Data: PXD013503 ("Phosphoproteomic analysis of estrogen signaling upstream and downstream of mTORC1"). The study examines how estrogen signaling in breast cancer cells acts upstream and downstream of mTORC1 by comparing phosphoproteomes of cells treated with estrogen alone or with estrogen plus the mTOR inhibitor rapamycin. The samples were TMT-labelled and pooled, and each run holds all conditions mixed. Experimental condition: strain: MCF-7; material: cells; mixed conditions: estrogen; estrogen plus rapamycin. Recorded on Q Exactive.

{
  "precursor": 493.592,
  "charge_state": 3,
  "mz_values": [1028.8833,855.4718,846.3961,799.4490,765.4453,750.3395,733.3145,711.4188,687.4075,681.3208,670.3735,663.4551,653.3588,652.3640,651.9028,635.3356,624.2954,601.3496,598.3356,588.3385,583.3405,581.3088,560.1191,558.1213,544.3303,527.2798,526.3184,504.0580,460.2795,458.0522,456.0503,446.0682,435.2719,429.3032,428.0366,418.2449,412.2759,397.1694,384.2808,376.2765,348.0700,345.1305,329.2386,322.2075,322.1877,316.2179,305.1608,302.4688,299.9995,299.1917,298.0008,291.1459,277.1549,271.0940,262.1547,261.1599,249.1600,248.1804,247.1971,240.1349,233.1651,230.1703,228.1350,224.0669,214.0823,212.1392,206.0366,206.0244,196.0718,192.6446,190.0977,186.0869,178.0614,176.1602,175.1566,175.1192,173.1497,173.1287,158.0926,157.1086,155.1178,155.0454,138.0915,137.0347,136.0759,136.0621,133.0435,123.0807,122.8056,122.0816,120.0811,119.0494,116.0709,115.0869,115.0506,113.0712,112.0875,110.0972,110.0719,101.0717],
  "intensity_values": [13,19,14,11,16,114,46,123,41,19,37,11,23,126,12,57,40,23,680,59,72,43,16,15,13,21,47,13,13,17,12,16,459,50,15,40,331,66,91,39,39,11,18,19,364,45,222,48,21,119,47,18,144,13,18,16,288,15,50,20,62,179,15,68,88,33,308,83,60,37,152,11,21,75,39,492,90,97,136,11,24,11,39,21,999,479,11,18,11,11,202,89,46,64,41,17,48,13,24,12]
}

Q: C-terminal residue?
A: That is arginine (R).

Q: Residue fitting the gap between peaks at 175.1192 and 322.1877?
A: The interval measures 147.0685 and matches phenylalanine (F), residue mass 147.0684.

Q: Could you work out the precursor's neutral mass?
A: 1477.754 Da, obtained as 3 × (m/z − 1.00728).

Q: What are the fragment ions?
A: 112.0875 (Imm-R-17) | 120.0811 (Imm-F) | 136.0759 (Imm-Y) | 157.1086 (y1-18) | 158.0926 (y1-17) | 175.1192 (y1) | 228.1350 (int. IN) | 230.1703 (whole tag) | 233.1651 (int. IF-28) | 249.1600 (int. LY-28) | 261.1599 (int. IF) | 277.1549 (int. LY) | 305.1608 (y2-17) | 322.1877 (y2) | 397.1694 (b1) | 412.2759 (b2-98) | 418.2449 (y3-17) | 435.2719 (y3) | 526.3184 (b3-98) | 581.3088 (y4-17) | 583.3405 (b4-98) | 598.3356 (y4) | 624.2954 (b3) | 670.3735 (b5-98) | 681.3208 (b4) | 711.4188 (y5) | 750.3395 (b5-18) | 855.4718 (y7)

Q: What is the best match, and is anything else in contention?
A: (+229.16)-S(+79.97)INGSLYIFR
Estimated confidence: almost certain
Other contenders: none close

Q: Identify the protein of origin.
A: Phosphatidylinositol 3,4,5-trisphosphate-dependent Rac exchanger 1 protein (PREX1, Q8TCU6), residues 319 to 328.

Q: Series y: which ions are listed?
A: y1, y2, y3, y4, y5 and y7.